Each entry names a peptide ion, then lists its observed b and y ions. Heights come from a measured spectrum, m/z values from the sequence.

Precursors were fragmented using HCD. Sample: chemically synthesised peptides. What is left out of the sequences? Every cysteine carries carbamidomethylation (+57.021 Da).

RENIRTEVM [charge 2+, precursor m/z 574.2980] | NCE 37
(150.058 410) [y1+]
(249.127 240) [y2+]
(286.151 130) [b2+]
(318.163 40) [y5++]
(335.193 320) [b5++]
(385.717 110) [b6++]
(400.194 210) [b3+]
(450.238 999) [b7++]
(496.247 80) [y8++]
(499.773 210) [b8++]
(513.278 320) [b4+]
(635.318 170) [y5+]
(748.402 130) [y6+]
(862.445 310) [y7+]
(991.488 350) [y8+]

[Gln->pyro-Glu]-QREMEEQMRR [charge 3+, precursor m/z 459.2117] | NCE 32
(175.119 649) [y1+]
(268.140 260) [b2+]
(295.663 719) [y4++]
(360.185 749) [y5++]
(397.183 509) [b3+]
(424.706 360) [y6++]
(462.261 110) [y3+]
(490.226 529) [y7++]
(528.224 599) [b4+]
(554.747 999) [y8++]
(601.258 290) [b9++]
(657.266 719) [b5+]
(786.309 350) [b6+]
(914.367 100) [b7+]

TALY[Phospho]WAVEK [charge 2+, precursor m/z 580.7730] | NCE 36
(147.113 430) [y1+]
(173.092 999) [b2+]
(276.155 470) [y2+]
(286.176 120) [b3+]
(375.224 480) [y3+]
(446.261 529) [y4+]
(494.731 260) [y7++]
(529.206 60) [b4+]
(530.249 50) [y8++]
(632.340 699) [y5+]
(715.285 40) [b5+]
(786.322 60) [b6+]
(875.370 989) [y6+]
(988.454 579) [y7+]
(1059.491 100) [y8+]

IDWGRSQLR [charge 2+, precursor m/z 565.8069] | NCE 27
(175.119 40) [y1+]
(229.118 10) [b2+]
(451.751 999) [y7++]
(503.294 20) [y4+]
(509.265 10) [y8++]
(956.495 20) [b8+]

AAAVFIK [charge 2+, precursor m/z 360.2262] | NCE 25
(143.081 470) [b2+]
(147.113 80) [y1+]
(214.119 70) [b3+]
(260.197 130) [y2+]
(289.189 10) [y5++]
(313.187 10) [b4+]
(324.708 30) [y6++]
(407.265 240) [y3+]
(506.334 230) [y4+]
(577.371 999) [y5+]
(648.408 340) [y6+]

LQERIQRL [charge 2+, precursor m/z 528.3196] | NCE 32
(242.150 40) [b2+]
(343.227 40) [y5++]
(416.262 20) [y3+]
(462.772 50) [b7++]
(471.778 999) [y7++]
(527.294 20) [b4+]
(529.346 20) [y4+]
(640.378 10) [b5+]
(768.436 30) [b6+]

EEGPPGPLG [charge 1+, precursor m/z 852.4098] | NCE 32
(189.123 10) [y2+]
(286.176 260) [y3+]
(316.114 40) [b3+]
(343.198 50) [y4+]
(413.167 30) [b4+]
(440.250 440) [y5+]
(510.219 30) [b5+]
(537.303 999) [y6+]
(567.241 80) [b6+]
(594.325 280) [y7+]
(664.294 10) [b7+]
(777.378 30) [b8+]

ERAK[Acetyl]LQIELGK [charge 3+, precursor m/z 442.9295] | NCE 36
(147.113 180) [y1+]
(204.134 629) [y2+]
(264.150 110) [b4++]
(286.151 90) [b2+]
(317.218 470) [y3+]
(320.692 30) [b5++]
(357.188 110) [b3+]
(384.722 20) [b6++]
(446.261 250) [y4+]
(527.294 999) [b4+]
(559.345 260) [y5+]
(640.378 300) [b5+]
(687.404 50) [y6+]
(768.436 200) [b6+]